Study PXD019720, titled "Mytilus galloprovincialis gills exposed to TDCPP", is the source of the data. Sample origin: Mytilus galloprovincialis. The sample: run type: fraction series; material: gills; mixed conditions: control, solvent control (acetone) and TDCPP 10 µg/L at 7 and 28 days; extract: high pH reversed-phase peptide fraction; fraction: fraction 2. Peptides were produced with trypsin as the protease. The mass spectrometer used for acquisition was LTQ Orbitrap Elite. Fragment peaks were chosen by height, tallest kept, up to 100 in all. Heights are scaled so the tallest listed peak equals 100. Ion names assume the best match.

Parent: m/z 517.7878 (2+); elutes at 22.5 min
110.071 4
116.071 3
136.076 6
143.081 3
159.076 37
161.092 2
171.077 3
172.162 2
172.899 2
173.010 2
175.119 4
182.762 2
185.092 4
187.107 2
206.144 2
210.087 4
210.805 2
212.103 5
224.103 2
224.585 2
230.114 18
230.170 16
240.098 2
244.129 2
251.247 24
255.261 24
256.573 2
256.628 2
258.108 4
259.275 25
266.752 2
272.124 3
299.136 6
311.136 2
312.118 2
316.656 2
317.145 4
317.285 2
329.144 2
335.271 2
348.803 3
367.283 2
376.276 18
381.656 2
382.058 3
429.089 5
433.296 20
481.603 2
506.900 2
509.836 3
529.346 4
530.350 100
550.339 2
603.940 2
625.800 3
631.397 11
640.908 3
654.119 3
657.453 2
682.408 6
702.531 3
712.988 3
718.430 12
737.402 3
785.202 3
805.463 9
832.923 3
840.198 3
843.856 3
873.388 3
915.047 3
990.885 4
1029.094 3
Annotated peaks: 376.276 (y1) | 433.296 (y2) | 530.350 (y3) | 631.397 (y4) | 718.430 (y5) | 805.463 (y6) | 159.076 (b2) | 230.114 (b3) | 317.145 (b4) | 212.103 (b3-H2O) | 299.136 (b4-H2O) | 143.081 (int. AA) | 230.170 (whole tag)
Ranking:
- SAASSTPGK(tmt) | near certain
PTMs: a TMT 6/10/11-plex tag on K9 | Intensity explained: 53% | Bonds covered: 7 of 8 | Taxon: Mytilus galloprovincialis | Observed mass: 1033.561 Da